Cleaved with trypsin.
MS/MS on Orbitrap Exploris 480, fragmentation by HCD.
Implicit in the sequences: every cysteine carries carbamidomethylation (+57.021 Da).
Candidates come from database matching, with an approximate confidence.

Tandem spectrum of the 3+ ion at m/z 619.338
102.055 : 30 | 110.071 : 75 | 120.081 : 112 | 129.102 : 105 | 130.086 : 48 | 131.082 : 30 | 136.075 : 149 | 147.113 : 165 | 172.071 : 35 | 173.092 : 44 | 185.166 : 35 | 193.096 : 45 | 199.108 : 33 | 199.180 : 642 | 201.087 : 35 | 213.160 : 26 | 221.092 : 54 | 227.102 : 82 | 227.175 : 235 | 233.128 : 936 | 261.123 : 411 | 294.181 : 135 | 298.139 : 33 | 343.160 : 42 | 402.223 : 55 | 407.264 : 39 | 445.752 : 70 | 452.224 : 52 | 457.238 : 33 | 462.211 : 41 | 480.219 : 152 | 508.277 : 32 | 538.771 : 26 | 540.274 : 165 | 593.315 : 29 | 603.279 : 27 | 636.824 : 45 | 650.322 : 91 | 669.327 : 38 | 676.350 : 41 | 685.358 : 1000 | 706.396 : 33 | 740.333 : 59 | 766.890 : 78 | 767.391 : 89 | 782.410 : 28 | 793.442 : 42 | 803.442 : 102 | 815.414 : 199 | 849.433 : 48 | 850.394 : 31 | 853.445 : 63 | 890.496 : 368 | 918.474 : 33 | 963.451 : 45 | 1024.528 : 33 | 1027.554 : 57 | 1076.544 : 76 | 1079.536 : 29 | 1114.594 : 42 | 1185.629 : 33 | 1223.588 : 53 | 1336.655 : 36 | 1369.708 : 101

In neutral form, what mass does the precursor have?
Using (m/z − 1.00728) × 3, the mass is 1854.992 Da.

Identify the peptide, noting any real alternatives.
LLPYPSASHPSGEILFK
Reliability: confident, 99%

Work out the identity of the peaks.
imm(E) at 102.06, imm(H) at 110.07, imm(F) at 120.08, y1-H2O at 129.10, y1-NH3 at 130.09, imm(Y) at 136.08, y1 at 147.11, a2 at 199.18, b2 at 227.18, internal PY-CO at 233.13, internal PY at 261.12, y2 at 294.18, internal PSAS at 343.16, y3 at 407.26, y8++ at 445.75, internal PSASH at 480.22, y11++ at 593.32, internal PYPSAS at 603.28, y13-H2O++ at 676.35, y13++ at 685.36, y14++ at 766.89, y14++ M+1 at 767.39, y7 at 793.44, y15++ at 815.41, y8 at 890.50, y9 at 1027.55, y10 at 1114.59, y11 at 1185.63, b13 at 1336.66, y13 at 1369.71
Probably mixed in: SAPEALDFIM[Oxidation]K (2+, m/z 619.31): y5 at 669.33, y6 at 782.41, y7 at 853.45, y9 at 1079.54